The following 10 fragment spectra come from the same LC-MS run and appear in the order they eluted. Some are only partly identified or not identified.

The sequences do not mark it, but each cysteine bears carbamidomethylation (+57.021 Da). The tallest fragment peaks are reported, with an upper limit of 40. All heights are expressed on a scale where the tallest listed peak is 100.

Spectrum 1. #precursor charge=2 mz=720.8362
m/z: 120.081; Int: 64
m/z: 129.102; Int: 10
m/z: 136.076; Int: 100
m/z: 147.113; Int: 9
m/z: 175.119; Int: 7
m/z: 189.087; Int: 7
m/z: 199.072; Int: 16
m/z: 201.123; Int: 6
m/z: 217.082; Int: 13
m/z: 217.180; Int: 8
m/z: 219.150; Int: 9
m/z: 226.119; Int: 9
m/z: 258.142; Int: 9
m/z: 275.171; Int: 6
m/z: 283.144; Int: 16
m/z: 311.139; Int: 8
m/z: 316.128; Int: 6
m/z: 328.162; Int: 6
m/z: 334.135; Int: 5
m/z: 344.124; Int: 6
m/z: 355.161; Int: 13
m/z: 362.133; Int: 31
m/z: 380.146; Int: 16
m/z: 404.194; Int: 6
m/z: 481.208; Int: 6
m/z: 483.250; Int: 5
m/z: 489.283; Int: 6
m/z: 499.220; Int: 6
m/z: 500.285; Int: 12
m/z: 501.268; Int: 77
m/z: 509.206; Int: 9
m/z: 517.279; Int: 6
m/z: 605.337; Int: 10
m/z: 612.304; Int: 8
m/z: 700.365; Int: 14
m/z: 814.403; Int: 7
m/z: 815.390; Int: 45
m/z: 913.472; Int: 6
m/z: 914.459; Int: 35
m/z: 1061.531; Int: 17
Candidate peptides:
1) ESYFVDAQPQ[+0.9840]QK - 90%
2) ESYFVDAQPQQ[+0.9840]K - 10%
Peaks accounted for (best match): {"120.08": "imm(F)", "129.10": "y1-18", "136.08": "imm(Y)", "147.11": "y1", "189.09": "a2", "199.07": "b2-18", "217.08": "b2", "226.12": "QP internal", "258.14": "y2-17", "275.17": "y2", "283.14": "YF-28 internal", "311.14": "YF internal", "355.16": "QPQ[+0.9840] internal", "362.13": "b3-18", "380.15": "b3", "501.27": "y4", "509.21": "b4-18", "612.30": "y5-17", "700.37": "y6", "815.39": "y7", "914.46": "y8", "1061.53": "y9"}

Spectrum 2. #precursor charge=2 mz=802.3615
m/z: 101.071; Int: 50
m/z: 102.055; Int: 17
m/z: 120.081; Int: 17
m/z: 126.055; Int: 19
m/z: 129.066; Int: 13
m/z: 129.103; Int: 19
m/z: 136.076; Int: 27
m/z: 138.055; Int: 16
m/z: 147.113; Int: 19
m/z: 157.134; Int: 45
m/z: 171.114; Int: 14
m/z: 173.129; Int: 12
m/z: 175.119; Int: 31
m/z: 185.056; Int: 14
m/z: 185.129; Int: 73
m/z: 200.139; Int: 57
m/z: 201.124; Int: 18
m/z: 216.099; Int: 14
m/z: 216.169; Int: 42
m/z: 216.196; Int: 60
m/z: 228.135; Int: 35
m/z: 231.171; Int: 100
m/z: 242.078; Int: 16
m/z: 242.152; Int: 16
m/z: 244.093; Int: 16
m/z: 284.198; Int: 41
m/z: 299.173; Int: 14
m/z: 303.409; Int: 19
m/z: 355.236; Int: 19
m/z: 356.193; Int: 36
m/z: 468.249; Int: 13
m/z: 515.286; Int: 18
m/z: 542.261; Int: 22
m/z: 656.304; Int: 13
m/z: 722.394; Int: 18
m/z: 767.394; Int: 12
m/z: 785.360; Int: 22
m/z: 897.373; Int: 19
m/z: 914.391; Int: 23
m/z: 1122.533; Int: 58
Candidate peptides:
1) NLQGENEEEDSGAIV - 90%
Peaks accounted for: {"101.07": "imm(Q)", "102.06": "imm(E)", "200.14": "a2", "216.10": "SGA internal", "228.14": "b2", "231.17": "y2", "242.15": "GAI internal", "284.20": "y3-18", "299.17": "LQG internal", "356.19": "b3", "542.26": "b5", "656.30": "b6", "897.37": "b8-17", "914.39": "b8"}

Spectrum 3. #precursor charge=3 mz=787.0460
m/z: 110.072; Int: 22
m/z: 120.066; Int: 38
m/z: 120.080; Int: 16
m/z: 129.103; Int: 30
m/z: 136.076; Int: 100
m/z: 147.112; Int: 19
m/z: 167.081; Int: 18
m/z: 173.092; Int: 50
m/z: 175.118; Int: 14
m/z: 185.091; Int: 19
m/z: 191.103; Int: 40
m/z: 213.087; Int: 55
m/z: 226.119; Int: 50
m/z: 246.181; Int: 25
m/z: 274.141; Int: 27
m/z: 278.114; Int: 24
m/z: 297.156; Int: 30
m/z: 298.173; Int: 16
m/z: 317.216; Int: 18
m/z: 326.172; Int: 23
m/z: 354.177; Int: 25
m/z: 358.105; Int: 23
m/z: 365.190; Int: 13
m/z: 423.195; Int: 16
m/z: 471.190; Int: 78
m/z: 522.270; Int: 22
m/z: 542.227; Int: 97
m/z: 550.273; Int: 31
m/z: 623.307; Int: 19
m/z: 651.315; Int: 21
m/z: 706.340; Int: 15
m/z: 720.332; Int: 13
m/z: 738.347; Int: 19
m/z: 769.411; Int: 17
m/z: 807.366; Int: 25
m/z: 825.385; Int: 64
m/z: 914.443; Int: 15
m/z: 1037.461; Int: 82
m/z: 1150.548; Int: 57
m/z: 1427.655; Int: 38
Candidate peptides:
1) HNIGQTSSPDIYNPQAGSVTTAT - 90%
Peaks accounted for: {"110.07": "imm(H)", "120.07": "y1", "136.08": "imm(Y)", "167.08": "SP-18 internal", "173.09": "y2-18", "185.09": "SP internal", "191.10": "y2", "213.09": "PD internal", "226.12": "PQ internal", "274.14": "y3-18", "278.11": "YN internal", "297.16": "PQA internal", "326.17": "PDI internal", "354.18": "PQAG internal", "365.19": "b3", "550.27": "b5", "651.32": "b6", "720.33": "b7-18", "738.35": "b7", "807.37": "b8-18", "825.39": "b8", "1037.46": "b10", "1150.55": "b11", "1427.66": "b13"}

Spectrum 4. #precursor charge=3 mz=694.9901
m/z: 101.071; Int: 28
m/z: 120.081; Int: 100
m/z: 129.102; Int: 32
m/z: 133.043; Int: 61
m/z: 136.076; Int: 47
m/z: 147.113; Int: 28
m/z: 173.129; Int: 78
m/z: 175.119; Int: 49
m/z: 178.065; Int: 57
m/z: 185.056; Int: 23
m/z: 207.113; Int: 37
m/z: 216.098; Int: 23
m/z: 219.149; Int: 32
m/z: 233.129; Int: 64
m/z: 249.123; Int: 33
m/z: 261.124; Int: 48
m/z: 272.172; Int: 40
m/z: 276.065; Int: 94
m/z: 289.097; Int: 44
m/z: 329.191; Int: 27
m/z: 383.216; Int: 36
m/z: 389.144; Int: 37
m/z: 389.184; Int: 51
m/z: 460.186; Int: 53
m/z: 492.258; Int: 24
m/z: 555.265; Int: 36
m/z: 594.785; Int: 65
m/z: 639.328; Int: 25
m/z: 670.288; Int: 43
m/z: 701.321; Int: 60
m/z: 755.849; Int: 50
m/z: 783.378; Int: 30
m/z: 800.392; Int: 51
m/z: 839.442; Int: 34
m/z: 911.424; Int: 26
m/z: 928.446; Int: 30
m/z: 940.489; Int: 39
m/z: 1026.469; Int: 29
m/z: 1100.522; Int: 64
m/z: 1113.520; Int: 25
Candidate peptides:
1) CDIALPSATQNELN[+0.9840]GDHAR - 99%
Peaks accounted for: {"101.07": "imm(Q)", "133.04": "a1", "175.12": "y1", "276.07": "b2", "383.22": "y3", "460.19": "b4", "555.27": "y5", "670.29": "y6", "755.85": "y14(2+)", "783.38": "y7", "911.42": "b9-18", "1026.47": "y9"}

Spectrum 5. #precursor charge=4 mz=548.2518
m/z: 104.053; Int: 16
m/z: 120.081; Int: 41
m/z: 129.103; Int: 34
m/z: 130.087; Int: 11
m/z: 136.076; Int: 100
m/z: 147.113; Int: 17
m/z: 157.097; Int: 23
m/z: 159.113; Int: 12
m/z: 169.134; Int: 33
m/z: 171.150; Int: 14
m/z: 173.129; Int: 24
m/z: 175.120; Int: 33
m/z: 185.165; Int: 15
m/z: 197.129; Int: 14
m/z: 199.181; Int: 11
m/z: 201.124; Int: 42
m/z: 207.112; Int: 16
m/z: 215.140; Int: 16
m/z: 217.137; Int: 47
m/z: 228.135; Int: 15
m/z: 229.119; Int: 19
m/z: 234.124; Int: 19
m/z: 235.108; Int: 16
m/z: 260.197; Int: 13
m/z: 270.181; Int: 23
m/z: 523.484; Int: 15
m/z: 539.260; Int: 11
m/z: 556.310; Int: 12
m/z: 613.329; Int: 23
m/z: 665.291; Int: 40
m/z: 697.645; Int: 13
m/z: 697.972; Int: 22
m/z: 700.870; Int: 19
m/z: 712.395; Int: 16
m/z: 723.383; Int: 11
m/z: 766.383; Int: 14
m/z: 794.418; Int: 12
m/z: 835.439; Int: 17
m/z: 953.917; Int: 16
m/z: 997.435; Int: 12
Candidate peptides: no reliable match

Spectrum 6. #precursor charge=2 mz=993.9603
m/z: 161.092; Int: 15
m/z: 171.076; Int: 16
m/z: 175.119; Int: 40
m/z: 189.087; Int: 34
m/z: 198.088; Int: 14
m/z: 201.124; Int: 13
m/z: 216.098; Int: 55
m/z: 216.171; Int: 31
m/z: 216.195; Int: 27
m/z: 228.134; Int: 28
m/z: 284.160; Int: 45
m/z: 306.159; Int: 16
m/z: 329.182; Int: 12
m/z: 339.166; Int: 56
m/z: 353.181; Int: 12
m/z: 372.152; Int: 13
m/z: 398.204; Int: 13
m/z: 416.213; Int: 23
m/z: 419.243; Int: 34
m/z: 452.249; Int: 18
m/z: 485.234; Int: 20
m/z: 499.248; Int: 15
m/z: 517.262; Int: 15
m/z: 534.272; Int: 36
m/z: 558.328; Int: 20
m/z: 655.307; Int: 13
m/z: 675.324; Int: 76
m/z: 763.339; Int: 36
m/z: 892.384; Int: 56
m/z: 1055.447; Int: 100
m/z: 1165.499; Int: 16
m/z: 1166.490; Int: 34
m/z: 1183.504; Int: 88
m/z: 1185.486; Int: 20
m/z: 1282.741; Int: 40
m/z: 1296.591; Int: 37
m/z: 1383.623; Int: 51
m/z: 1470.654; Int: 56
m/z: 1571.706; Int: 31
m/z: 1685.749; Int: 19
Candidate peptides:
1) VSIDTSSIQYENDDLMR isolated at M+1 - 99%
Peaks accounted for: {"161.09": "TS-28 internal", "171.08": "TS-18 internal", "175.12": "y1", "189.09": "TS internal", "201.12": "SI internal", "306.16": "y2", "329.18": "SIQ internal", "416.21": "SSIQ internal", "419.24": "y3", "534.27": "y4", "763.34": "y6", "892.38": "y7", "1055.45": "y8", "1165.50": "y9-18", "1166.49": "y9-17", "1183.50": "y9", "1296.59": "y10", "1383.62": "y11", "1470.65": "y12", "1571.71": "y13"}

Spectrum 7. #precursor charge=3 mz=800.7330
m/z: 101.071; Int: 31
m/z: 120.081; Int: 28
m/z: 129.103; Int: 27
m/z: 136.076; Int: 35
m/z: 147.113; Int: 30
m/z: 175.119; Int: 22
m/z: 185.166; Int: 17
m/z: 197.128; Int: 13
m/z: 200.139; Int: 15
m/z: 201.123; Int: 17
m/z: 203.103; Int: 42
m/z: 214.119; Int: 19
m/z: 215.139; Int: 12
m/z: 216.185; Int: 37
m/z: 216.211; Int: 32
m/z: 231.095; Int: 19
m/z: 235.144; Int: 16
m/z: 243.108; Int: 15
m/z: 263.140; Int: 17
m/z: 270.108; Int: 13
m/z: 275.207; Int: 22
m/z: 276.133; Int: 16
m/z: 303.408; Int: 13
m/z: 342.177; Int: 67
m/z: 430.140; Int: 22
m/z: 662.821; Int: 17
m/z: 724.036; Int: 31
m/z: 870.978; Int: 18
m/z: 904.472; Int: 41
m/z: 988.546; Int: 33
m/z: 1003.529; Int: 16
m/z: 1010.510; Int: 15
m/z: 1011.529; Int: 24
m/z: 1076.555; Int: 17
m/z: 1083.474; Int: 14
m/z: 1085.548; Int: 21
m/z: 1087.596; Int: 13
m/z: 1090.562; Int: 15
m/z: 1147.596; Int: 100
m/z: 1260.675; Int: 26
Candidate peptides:
1) GLGINEEVQPSM[+15.9949]ESSTKFSDVK isolated at M+2 - 40%
Peaks accounted for: {"101.07": "imm(Q)", "120.08": "imm(F)", "129.10": "y1-18", "147.11": "y1", "200.14": "a3"}

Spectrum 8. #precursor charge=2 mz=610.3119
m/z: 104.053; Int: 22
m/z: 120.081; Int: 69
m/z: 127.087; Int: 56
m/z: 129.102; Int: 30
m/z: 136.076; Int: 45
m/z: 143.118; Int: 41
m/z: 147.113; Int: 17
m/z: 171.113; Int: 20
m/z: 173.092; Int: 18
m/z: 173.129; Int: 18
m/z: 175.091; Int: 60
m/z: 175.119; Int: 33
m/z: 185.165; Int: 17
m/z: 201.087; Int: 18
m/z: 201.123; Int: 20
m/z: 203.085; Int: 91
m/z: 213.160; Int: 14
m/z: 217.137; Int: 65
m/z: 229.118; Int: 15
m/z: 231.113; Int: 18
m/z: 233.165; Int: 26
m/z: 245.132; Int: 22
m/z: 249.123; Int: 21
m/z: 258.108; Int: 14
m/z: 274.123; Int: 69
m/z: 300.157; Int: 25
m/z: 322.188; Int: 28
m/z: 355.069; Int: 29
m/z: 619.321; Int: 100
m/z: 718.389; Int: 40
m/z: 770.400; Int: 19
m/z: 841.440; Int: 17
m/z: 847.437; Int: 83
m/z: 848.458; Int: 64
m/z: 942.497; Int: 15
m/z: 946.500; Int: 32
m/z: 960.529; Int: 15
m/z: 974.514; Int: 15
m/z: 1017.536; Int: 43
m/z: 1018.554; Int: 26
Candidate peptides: no peptide assigned

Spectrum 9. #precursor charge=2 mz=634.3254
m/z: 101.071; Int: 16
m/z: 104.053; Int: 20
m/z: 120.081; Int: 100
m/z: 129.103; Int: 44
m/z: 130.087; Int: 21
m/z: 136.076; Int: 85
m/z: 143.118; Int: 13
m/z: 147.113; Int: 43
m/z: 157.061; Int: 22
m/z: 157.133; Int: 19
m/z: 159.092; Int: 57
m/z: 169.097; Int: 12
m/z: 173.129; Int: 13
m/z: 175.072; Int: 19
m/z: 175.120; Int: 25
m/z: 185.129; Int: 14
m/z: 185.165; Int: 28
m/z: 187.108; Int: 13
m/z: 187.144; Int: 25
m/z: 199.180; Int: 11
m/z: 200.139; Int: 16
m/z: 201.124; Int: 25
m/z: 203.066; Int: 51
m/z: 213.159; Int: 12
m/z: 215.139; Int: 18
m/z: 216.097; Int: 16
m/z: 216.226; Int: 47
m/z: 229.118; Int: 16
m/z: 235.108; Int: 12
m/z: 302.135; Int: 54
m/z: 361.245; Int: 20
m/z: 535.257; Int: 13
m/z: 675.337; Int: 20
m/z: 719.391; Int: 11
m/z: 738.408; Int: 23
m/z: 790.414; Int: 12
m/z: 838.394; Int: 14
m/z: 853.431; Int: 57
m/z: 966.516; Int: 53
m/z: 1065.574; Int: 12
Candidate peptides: not identified

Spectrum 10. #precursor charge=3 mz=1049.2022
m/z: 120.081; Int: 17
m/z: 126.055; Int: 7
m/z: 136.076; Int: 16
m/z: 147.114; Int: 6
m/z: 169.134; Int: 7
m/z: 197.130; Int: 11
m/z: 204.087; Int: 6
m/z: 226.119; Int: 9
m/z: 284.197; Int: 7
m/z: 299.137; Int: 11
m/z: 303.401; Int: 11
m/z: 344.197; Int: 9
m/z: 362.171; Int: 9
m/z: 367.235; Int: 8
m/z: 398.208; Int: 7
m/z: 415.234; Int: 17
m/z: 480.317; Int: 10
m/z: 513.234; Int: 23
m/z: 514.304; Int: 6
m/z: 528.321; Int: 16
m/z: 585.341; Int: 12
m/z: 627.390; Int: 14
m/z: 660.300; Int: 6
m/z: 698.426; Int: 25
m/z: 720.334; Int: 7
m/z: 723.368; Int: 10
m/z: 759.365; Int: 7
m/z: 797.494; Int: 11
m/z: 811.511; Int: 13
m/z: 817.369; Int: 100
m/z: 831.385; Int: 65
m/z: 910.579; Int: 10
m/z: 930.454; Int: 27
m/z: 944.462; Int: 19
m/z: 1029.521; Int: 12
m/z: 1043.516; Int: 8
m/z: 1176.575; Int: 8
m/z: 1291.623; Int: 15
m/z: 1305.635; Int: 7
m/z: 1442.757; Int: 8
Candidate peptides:
1) LGIPVFGIVDTNSDPTNVDFVIPANDDATK isolated at M+1 - 85%
Peaks accounted for: {"120.08": "imm(F)", "147.11": "y1", "284.20": "b3", "344.20": "PVF internal", "362.17": "VDF internal", "367.24": "GIPV internal", "480.32": "b5", "514.30": "PVFGI internal", "627.39": "b6", "797.49": "b8", "831.39": "y8", "944.46": "y9", "1043.52": "y10", "1305.64": "y12"}

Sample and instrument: Digestion: trypsin. Note that fragmentation was by HCD.